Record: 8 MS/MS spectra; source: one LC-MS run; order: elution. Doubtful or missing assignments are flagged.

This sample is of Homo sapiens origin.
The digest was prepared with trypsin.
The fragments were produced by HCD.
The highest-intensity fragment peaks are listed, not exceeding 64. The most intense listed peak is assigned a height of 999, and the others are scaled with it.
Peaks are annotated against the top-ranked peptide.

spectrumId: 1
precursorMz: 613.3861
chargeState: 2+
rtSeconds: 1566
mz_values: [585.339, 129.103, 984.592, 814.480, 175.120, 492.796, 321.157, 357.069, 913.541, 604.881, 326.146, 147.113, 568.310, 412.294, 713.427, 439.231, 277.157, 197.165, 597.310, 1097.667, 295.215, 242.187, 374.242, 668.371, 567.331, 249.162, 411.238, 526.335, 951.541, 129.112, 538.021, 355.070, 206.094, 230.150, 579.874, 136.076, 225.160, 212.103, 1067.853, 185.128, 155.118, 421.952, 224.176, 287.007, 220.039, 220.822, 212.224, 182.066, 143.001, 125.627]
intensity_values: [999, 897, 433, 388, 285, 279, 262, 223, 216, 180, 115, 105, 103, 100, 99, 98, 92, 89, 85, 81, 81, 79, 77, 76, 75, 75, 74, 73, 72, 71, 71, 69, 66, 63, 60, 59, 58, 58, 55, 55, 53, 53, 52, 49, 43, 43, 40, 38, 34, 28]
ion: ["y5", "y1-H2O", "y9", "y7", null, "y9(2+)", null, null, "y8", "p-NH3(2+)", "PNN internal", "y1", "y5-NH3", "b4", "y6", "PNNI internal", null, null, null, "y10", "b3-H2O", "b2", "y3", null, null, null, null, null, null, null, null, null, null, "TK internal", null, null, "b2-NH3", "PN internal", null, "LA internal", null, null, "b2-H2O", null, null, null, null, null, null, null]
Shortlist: {"KLAVTKPNNIK": "very high, 99%"}
Modified residues: none
Intensity explained: 67%
Bonds covered: 8 of 10
Source protein: DNA polymerase alpha catalytic subunit (POLA1, P09884)
Species: Homo sapiens
Neutral mass: 1224.758 Da

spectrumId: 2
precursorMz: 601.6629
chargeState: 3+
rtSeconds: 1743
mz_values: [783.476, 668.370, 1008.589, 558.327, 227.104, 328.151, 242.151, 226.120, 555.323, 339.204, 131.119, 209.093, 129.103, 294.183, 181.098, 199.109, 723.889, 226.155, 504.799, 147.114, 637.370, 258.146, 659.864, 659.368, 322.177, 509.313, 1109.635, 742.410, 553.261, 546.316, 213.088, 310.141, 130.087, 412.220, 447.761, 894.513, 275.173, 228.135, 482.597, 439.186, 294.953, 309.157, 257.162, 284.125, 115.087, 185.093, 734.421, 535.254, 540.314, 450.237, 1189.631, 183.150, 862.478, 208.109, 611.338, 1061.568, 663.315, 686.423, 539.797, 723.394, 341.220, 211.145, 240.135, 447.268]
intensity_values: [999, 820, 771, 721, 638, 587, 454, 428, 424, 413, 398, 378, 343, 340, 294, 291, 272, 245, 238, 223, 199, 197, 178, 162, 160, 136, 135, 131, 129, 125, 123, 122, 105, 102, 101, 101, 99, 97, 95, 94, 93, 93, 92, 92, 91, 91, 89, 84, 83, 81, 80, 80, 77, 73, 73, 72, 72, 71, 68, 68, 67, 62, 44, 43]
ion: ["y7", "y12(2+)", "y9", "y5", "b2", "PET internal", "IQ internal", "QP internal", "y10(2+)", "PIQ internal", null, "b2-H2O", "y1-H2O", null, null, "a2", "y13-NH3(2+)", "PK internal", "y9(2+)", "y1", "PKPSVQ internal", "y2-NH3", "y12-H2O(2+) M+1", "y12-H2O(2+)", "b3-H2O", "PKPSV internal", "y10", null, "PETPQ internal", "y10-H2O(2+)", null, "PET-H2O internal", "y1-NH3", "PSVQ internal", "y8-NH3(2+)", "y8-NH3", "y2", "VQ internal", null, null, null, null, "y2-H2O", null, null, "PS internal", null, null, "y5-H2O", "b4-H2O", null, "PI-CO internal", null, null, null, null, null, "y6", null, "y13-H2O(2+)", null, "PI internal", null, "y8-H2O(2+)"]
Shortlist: {"EPIQPETPQPKPSVQK": "very high, 99%"}
Modified residues: none
Intensity explained: 81%
Bonds covered: 9 of 15
Source protein: DNA primase large subunit (PRIM2, P49643)
Species: Homo sapiens
Neutral mass: 1801.967 Da

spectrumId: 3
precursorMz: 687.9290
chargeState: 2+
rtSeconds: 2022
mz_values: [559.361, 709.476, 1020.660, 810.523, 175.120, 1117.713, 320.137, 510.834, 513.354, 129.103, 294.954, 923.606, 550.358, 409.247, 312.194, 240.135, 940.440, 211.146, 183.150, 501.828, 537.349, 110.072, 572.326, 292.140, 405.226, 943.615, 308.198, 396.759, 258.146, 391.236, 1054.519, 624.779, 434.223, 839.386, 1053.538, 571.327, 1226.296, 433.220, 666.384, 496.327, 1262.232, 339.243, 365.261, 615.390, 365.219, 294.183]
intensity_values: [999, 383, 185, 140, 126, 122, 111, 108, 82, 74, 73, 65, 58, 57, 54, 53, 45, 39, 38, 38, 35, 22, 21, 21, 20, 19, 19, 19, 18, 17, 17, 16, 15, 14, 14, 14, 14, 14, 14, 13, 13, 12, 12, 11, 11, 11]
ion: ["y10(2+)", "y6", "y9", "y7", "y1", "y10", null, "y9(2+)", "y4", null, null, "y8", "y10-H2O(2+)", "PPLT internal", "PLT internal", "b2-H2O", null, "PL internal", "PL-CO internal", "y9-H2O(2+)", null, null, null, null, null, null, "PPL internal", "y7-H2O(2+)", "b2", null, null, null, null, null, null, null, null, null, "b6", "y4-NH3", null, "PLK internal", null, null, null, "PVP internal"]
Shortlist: {"KEPPLTPVPLKR": "very high, 99%"}
Modified residues: none
Intensity explained: 81%
Bonds covered: 7 of 11
Source protein: DNA polymerase alpha catalytic subunit (POLA1, P09884)
Species: Homo sapiens
Neutral mass: 1373.843 Da

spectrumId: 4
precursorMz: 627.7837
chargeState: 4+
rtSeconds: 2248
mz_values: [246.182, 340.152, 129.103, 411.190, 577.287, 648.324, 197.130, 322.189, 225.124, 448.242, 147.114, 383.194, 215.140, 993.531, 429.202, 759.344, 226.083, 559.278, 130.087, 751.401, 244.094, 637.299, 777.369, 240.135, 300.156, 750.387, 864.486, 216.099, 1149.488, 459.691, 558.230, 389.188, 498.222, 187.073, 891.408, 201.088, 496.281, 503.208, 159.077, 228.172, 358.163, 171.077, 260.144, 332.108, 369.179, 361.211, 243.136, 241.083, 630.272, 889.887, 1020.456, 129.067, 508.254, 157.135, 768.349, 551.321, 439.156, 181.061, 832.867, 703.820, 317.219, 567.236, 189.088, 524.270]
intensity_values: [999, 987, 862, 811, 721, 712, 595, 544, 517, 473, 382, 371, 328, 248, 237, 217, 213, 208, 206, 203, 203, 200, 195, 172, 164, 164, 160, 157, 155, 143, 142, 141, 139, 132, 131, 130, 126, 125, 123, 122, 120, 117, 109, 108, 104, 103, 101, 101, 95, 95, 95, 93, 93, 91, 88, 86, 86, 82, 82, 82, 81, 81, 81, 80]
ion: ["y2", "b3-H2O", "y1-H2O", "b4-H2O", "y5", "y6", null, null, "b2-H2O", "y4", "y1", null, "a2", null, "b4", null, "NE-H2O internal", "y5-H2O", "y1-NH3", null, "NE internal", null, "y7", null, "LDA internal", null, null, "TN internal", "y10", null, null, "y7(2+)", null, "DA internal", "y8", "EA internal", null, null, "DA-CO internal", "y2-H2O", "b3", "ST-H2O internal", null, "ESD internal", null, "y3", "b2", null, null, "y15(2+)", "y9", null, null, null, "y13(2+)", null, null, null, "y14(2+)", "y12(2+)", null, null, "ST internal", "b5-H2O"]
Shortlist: {"ELDAISTNEEEKEENEAESDVK": "very high, 99%"}
Modified residues: none
Intensity explained: 69%
Bonds covered: 17 of 21
Source protein: DNA primase small subunit (PRIM1, P49642)
Species: Homo sapiens
Neutral mass: 2507.106 Da

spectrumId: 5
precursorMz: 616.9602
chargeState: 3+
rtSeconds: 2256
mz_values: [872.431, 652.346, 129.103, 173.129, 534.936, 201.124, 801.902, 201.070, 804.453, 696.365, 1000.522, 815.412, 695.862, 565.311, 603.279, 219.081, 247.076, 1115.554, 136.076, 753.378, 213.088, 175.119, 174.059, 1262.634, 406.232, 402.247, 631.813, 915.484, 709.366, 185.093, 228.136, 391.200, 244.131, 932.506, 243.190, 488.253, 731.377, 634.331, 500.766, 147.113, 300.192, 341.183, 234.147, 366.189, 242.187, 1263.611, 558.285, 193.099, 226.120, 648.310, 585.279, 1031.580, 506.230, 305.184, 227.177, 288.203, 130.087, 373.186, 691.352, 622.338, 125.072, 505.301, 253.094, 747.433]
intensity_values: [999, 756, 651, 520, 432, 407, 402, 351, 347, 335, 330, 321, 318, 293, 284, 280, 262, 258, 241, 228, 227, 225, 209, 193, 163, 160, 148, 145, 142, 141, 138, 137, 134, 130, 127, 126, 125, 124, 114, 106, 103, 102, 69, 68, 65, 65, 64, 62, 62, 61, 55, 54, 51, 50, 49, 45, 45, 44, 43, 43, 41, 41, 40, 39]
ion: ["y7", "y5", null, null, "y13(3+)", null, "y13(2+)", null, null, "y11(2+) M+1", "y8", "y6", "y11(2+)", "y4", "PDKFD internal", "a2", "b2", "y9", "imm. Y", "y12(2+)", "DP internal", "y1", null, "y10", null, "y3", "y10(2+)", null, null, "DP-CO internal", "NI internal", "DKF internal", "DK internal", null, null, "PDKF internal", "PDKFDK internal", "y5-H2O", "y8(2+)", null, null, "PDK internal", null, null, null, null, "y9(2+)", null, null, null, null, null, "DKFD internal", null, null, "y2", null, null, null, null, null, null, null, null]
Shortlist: {"MDPDKFDKGYSYNIR": "very high, 99%"}
Modified residues: none
Intensity explained: 64%
Bonds covered: 13 of 14
Source protein: DNA primase large subunit (PRIM2, P49643)
Species: Homo sapiens
Neutral mass: 1847.859 Da

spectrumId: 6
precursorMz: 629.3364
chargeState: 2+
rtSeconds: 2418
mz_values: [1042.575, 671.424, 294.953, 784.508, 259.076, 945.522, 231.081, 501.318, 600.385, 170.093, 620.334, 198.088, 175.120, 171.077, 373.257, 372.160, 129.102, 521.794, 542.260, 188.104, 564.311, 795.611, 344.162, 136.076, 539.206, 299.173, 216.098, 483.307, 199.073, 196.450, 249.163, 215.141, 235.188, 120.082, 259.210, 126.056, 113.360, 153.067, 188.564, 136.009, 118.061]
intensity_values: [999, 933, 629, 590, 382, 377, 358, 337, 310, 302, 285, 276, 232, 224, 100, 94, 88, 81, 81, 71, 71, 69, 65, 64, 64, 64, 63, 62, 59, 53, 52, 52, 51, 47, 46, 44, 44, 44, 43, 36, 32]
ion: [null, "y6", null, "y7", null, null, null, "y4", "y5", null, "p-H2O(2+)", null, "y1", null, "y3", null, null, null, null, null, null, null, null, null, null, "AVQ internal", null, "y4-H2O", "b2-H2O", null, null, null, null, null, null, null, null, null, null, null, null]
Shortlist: {"Q[Deamidated]SPC[Carbamidomethyl]IAVQVVR": "high, 95%"}
Modified residues: deamidation on Q1 and carbamidomethylation on C4
Intensity explained: 38%
Bonds covered: 6 of 10
Source protein: DNA polymerase alpha subunit B (POLA2, Q14181)
Species: Homo sapiens
Neutral mass: 1256.658 Da

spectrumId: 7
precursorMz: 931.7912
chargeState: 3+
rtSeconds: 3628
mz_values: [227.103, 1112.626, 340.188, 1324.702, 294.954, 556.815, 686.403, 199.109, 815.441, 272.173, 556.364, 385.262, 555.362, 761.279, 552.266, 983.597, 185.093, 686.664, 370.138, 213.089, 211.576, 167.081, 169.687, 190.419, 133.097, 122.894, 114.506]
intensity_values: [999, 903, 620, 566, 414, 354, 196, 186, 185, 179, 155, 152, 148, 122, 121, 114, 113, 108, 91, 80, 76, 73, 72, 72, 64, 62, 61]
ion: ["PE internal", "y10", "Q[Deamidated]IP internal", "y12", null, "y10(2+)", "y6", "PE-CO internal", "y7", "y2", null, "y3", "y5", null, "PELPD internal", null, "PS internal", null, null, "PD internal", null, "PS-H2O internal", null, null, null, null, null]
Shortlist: {"VTEDGEQEQ[Deamidated]IPELPDPSLEMGILPR": "low, 45%", "VTEDGEQ[Deamidated]EQIPELPDPSLEMGILPR": "low, 40%"}
Source protein: DNA polymerase alpha catalytic subunit (POLA1, P09884)
Species: Homo sapiens
Neutral mass: 2792.352 Da

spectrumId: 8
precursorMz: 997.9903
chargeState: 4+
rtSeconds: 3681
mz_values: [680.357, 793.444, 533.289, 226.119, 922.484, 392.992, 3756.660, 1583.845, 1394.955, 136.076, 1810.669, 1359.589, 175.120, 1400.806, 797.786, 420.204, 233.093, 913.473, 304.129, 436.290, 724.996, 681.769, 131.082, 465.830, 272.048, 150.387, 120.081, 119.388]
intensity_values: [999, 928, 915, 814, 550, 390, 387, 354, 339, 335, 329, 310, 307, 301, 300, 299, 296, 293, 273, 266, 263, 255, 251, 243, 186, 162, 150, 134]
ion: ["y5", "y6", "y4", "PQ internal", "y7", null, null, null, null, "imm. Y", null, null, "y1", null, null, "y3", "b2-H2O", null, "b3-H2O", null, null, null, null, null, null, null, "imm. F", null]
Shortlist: {"YSAEMPQLPQDLKGETFSHVFGTNTSSLELFLMNR via the M+1 peak": "low, 55%"}
Neutral mass: 3987.932 Da (M+1 peak)